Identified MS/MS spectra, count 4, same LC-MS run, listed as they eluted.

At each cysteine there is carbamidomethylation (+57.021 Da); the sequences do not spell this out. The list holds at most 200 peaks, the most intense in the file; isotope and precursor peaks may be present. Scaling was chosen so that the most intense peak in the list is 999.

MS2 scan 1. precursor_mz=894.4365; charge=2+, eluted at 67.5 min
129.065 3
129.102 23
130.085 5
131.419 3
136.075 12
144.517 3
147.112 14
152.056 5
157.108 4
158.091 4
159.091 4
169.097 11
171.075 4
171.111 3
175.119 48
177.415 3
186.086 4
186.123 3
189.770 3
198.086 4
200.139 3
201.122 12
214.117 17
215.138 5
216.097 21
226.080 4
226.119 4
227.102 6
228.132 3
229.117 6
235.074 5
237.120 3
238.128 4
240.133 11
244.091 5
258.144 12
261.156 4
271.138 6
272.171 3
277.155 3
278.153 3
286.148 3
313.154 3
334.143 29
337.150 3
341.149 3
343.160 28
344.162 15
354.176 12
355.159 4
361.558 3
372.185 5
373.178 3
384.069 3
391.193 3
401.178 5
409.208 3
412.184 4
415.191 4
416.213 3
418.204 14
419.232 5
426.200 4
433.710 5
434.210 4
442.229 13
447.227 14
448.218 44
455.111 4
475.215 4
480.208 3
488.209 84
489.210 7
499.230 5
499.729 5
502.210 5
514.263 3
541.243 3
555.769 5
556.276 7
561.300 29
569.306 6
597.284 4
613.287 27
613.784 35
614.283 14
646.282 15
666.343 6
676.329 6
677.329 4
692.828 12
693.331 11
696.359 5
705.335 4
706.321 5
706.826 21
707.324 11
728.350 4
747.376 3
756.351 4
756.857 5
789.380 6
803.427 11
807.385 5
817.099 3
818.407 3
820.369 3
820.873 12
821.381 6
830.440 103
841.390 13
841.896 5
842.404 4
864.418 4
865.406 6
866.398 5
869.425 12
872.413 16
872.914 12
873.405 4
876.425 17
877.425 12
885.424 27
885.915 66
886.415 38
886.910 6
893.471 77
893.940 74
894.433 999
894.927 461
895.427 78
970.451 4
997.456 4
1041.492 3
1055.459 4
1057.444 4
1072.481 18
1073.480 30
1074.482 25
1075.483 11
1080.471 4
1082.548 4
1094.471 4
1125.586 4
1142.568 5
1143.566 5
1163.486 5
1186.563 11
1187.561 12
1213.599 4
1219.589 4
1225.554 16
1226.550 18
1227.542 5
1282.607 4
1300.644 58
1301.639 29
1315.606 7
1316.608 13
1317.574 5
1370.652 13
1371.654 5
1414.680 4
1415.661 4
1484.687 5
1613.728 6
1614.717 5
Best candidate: RESDGTPGGLASLENER (fairly confident, 90%)
PTMs: none | Molecular formula: C71H118N24O30 | Calculated monoisotopic mass: 1786.8446 Da | Share of listed intensity explained: 60% | Protein match: Sorbin and SH3 domain-containing protein 1 (Sorbs1, Q62417) | Protein positions: 430-446
Peak labels: 157.108 -> y1-H2O; 158.091 -> y1-NH3; 175.119 -> y1; 228.132 -> GGL internal; 286.148 -> b2; 373.178 -> b3; 401.178 -> y3-NH3; 418.204 -> y3; 488.209 -> b4; 489.210 -> b4 M+1; 514.263 -> y10-H2O++; 555.769 -> b12-H2O++; 556.276 -> b12-H2O++ M+1; 646.282 -> b6; 807.385 -> b16++; 818.407 -> y7; 885.424 -> prec-H2O++; 885.915 -> prec-NH3++; 886.415 -> prec-NH3++ M+1; 886.910 -> prec-NH3++ M+2; 894.433 -> prec++; 894.927 -> prec++ M+1; 895.427 -> prec++ M+2; 970.451 -> b10; 1041.492 -> b11; 1142.568 -> y11; 1143.566 -> y11 M+1; 1300.644 -> y13; 1301.639 -> y13 M+1; 1370.652 -> b14; 1371.654 -> b14 M+1; 1415.661 -> y14; 1484.687 -> b15; 1613.728 -> b16

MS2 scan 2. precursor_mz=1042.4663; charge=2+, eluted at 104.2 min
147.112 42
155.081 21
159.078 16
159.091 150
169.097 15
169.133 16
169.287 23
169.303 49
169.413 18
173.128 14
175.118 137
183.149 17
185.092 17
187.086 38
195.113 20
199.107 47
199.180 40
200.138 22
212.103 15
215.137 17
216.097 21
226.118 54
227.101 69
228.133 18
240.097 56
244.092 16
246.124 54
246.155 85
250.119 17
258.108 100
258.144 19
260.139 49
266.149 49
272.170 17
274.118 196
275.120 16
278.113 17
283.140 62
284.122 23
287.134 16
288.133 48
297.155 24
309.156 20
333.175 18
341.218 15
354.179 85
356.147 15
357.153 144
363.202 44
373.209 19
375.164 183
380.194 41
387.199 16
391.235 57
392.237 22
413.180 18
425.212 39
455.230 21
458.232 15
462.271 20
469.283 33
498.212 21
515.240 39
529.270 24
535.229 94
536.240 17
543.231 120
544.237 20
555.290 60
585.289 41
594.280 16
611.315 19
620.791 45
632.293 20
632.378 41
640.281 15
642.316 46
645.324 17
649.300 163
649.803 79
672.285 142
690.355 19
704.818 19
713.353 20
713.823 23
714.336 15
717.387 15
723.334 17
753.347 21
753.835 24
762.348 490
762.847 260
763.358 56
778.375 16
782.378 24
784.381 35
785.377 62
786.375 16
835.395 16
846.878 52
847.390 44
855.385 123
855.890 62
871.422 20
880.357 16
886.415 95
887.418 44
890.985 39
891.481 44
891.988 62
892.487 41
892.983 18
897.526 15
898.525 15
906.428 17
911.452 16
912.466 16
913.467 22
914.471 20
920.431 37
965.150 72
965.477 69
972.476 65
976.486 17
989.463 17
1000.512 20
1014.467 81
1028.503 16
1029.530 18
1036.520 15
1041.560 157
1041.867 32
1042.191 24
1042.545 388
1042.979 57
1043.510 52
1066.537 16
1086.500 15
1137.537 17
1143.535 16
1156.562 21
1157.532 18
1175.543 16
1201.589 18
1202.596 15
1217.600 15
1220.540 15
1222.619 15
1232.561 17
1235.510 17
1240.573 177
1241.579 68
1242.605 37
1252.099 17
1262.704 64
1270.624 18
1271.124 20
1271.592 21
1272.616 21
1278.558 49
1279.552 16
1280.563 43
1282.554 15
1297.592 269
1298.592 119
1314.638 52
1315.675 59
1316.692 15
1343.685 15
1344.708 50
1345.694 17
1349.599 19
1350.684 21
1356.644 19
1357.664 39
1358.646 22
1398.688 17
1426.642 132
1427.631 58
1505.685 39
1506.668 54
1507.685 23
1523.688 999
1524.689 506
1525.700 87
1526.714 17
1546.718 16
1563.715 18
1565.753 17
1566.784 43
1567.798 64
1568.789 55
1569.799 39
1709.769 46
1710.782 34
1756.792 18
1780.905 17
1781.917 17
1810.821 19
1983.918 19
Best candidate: SWTWPEGPEQTLHCEAR (confident, 99%)
PTMs: only the fixed ones | Molecular formula: C91H130N26O29S | Calculated monoisotopic mass: 2082.9218 Da | Share of listed intensity explained: 56% | Protein match: Intercellular adhesion molecule 5 (Icam5, Q60625) | Protein positions: 418-434
Peak labels: 155.081 -> GP internal; 159.091 -> imm W; 175.118 -> y1; 199.107 -> PE-CO internal; 215.137 -> TL internal; 227.101 -> PE internal; 240.097 -> EQ-H2O internal; 246.124 -> a2; 246.155 -> y2; 258.108 -> EQ internal; 260.139 -> WT-CO internal; 274.118 -> b2; 275.120 -> b2 M+1; 284.122 -> PEG internal; 288.133 -> WT internal; 357.153 -> b3-H2O; 375.164 -> b3; 413.180 -> WPE internal; 535.229 -> y4; 543.231 -> b4-H2O; 544.237 -> b4-H2O M+1; 620.791 -> y10++; 640.281 -> b5-H2O; 649.300 -> y11++; 649.803 -> y11++ M+1; 672.285 -> y5; 704.818 -> y12-H2O++; 713.823 -> y12++; 753.347 -> y13-H2O++; 753.835 -> y13-NH3++; 762.348 -> y13++; 762.847 -> y13++ M+1; 785.377 -> y6; 786.375 -> y6 M+1; 846.878 -> y14-NH3++; 886.415 -> y7; 887.418 -> y7 M+1; 1014.467 -> y8; 1240.573 -> y10; 1241.579 -> y10 M+1; 1280.563 -> y11-NH3; 1297.592 -> y11; 1298.592 -> y11 M+1; 1426.642 -> y12; 1505.685 -> y13-H2O; 1506.668 -> y13-NH3; 1523.688 -> y13; 1524.689 -> y13 M+1; 1525.700 -> y13 M+2; 1526.714 -> y13 M+3; 1709.769 -> y14; 1710.782 -> y14 M+1; 1810.821 -> y15

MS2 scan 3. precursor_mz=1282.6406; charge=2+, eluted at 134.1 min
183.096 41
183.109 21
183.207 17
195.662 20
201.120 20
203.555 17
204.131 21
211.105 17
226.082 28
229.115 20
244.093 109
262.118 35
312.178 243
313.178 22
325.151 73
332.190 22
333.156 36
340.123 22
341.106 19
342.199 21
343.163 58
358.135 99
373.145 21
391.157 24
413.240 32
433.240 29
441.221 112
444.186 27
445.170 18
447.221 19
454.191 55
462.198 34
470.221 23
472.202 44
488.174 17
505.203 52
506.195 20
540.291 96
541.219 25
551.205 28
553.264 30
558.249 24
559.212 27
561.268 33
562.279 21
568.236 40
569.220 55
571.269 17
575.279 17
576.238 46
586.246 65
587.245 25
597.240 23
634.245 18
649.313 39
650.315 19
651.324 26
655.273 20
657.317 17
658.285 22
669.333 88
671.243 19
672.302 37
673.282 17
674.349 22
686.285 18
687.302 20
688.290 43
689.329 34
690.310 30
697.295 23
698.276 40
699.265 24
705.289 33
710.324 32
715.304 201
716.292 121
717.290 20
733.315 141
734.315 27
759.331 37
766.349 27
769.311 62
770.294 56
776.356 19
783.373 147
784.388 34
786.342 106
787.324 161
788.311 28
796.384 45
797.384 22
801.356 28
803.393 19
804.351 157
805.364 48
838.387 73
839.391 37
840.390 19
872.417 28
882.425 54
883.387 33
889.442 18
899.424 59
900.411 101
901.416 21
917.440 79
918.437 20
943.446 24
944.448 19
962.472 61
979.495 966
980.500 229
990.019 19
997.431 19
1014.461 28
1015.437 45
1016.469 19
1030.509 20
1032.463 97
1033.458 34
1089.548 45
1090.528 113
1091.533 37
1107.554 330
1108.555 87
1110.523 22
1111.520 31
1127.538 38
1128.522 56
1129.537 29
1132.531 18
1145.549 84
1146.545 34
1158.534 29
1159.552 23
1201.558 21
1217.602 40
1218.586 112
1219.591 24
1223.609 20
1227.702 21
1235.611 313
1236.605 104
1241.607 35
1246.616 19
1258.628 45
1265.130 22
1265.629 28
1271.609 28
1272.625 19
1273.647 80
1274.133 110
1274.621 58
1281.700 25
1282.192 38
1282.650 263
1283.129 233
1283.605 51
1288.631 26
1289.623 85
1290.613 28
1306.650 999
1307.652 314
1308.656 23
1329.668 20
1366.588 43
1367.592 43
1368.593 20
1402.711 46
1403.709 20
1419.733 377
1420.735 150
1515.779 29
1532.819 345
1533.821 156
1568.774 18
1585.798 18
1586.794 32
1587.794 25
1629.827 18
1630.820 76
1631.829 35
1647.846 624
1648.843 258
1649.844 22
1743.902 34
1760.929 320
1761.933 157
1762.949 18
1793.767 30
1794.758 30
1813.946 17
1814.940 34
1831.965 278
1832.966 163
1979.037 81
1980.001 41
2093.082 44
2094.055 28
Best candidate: EVNENFAIDLIAQQPVNEVEHR (confident, 98%)
PTMs: none | Molecular formula: C111H174N32O38 | Calculated monoisotopic mass: 2563.2667 Da | Share of listed intensity explained: 77% | Protein match: NADH dehydrogenase [ubiquinone] iron-sulfur protein 6, mitochondrial (Ndufs6, P52503) | Protein positions: 54-75
Peak labels: 211.105 -> b2-H2O; 226.082 -> NE-H2O internal; 229.115 -> b2; 244.093 -> NE internal; 262.118 -> NF internal; 312.178 -> y2; 313.178 -> y2 M+1; 325.151 -> b3-H2O; 333.156 -> NFA internal; 340.123 -> NEN-H2O internal; 343.163 -> b3; 358.135 -> NEN internal; 413.240 -> AIDL internal; 441.221 -> y3; 447.221 -> FAID internal; 454.191 -> b4-H2O; 462.198 -> ENFA internal; 472.202 -> b4; 505.203 -> NENF internal; 540.291 -> y4; 558.249 -> a5; 568.236 -> b5-H2O; 569.220 -> b5-NH3; 586.246 -> b5; 587.245 -> b5 M+1; 651.324 -> y5-H2O; 669.333 -> y5; 715.304 -> b6-H2O; 716.292 -> b6-NH3; 717.290 -> b6-NH3 M+1; 733.315 -> b6; 734.315 -> b6 M+1; 766.349 -> y6-NH3; 776.356 -> a7; 783.373 -> y6; 786.342 -> b7-H2O; 787.324 -> b7-NH3; 804.351 -> b7; 889.442 -> a8; 899.424 -> b8-H2O; 900.411 -> b8-NH3; 901.416 -> b8-NH3 M+1; 917.440 -> b8; 918.437 -> b8 M+1; 962.472 -> y8-NH3; 979.495 -> y8; 980.500 -> y8 M+1; 990.019 -> y17++; 1014.461 -> b9-H2O; 1015.437 -> b9-NH3; 1032.463 -> b9; 1033.458 -> b9 M+1; 1089.548 -> y9-H2O; 1090.528 -> y9-NH3; 1091.533 -> y9-NH3 M+1; 1107.554 -> y9; 1108.555 -> y9 M+1; 1127.538 -> b10-H2O; 1128.522 -> b10-NH3; 1145.549 -> b10; 1146.545 -> b10 M+1; 1217.602 -> y10-H2O; 1218.586 -> y10-NH3; 1219.591 -> y10-NH3 M+1; 1235.611 -> y10; 1236.605 -> y10 M+1; 1241.607 -> b11-NH3; 1258.628 -> b11; 1274.133 -> prec-NH3++; 1288.631 -> y11-H2O; 1289.623 -> y11-NH3; 1306.650 -> y11; 1307.652 -> y11 M+1; 1308.656 -> y11 M+2; 1329.668 -> b12; 1402.711 -> y12-NH3; 1403.709 -> y12-NH3 M+1; 1419.733 -> y12; 1420.735 -> y12 M+1; 1515.779 -> y13-NH3; 1532.819 -> y13; 1533.821 -> y13 M+1; 1585.798 -> b14; 1586.794 -> b14 M+1; 1587.794 -> b14 M+2; 1629.827 -> y14-H2O; 1630.820 -> y14-NH3; 1631.829 -> y14-NH3 M+1; 1647.846 -> y14; 1648.843 -> y14 M+1; 1649.844 -> y14 M+2; 1743.902 -> y15-NH3; 1760.929 -> y15; 1761.933 -> y15 M+1; 1762.949 -> y15 M+2; 1813.946 -> y16-H2O; 1814.940 -> y16-NH3; 1831.965 -> y16; 1832.966 -> y16 M+1; 1979.037 -> y17; 2093.082 -> y18

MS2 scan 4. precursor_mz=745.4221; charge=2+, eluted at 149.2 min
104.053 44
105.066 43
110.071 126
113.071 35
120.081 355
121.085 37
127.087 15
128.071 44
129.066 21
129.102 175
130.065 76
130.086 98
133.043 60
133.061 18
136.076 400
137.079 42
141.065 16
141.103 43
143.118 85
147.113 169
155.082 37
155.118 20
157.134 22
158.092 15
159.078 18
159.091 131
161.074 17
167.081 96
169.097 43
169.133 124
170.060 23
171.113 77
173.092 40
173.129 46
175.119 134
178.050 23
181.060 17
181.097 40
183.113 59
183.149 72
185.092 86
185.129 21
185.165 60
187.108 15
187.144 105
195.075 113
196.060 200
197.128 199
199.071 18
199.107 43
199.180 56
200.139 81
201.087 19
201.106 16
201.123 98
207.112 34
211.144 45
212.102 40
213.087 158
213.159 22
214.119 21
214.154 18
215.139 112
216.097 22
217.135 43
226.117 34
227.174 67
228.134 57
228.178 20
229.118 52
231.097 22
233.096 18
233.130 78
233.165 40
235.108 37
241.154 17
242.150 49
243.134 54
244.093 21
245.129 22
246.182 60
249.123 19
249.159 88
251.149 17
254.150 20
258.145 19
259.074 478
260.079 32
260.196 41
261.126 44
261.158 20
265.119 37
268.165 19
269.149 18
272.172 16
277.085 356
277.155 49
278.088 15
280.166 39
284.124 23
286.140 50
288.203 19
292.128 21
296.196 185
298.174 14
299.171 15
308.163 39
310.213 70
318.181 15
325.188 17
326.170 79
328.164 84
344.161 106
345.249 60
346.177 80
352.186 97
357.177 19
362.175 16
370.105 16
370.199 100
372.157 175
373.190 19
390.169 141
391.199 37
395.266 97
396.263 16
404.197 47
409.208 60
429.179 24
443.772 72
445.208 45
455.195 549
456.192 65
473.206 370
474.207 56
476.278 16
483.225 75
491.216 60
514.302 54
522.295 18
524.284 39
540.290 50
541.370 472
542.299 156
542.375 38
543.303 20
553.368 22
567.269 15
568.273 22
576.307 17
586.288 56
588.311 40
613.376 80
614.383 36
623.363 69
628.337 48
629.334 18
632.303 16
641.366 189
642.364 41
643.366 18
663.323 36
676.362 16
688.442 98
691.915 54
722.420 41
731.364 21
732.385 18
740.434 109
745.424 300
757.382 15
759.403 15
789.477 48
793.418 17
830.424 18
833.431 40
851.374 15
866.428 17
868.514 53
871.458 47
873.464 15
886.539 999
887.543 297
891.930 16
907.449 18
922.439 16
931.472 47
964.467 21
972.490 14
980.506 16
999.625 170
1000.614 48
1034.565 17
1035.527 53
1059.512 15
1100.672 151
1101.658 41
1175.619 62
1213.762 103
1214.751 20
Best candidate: EM(+15.99)LTLPTFPVVVK (confident, 99%)
PTMs: oxidation on M2 | Molecular formula: C70H116N14O19S | Calculated monoisotopic mass: 1488.8262 Da | Share of listed intensity explained: 53% | Protein match: Synapsin-2 (Syn2, Q64332) | Protein positions: 258-270
Peak labels: 104.053 -> imm M; 120.081 -> imm F; 121.085 -> imm F M+1; 129.102 -> y1-H2O; 130.086 -> y1-NH3; 147.113 -> y1; 169.133 -> PV-CO internal; 171.113 -> PT-CO internal; 181.097 -> PT-H2O internal; 183.149 -> LP-CO internal; 187.144 -> LT-CO internal; 197.128 -> PV internal; 199.107 -> PT internal; 211.144 -> LP internal; 213.087 -> b2-CH4SO; 215.139 -> LT internal; 217.135 -> FP-CO internal; 233.130 -> M(+15.99)L-CO internal; 245.129 -> FP internal; 246.182 -> y2; 249.123 -> TF internal; 259.074 -> b2-H2O; 260.079 -> b2-H2O M+1; 261.126 -> M(+15.99)L internal; 277.085 -> b2; 278.088 -> b2 M+1; 296.196 -> PVV internal; 326.170 -> b3-CH4SO; 328.164 -> PTF-H2O internal; 345.249 -> y3; 346.177 -> PTF internal; 362.175 -> a3; 372.157 -> b3-H2O; 390.169 -> b3; 395.266 -> PVVV internal; 443.772 -> y8++; 473.206 -> b4-H2O; 474.207 -> b4-H2O M+1; 491.216 -> b4; 541.370 -> y5; 542.299 -> PTFPV internal; 542.375 -> y5 M+1; 543.303 -> PTFPV internal M+1; 586.288 -> b5-H2O; 641.366 -> PTFPVV internal; 642.364 -> PTFPVV internal M+1; 643.366 -> PTFPVV internal M+2; 688.442 -> y6; 745.424 -> prec++; 789.477 -> y7; 886.539 -> y8; 887.543 -> y8 M+1; 999.625 -> y9; 1100.672 -> y10; 1213.762 -> y11

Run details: The specimen is from Mus musculus. Enzymatic digestion was performed using trypsin. The peptide ions were fragmented by HCD; the mass spectrometer was Q Exactive Plus.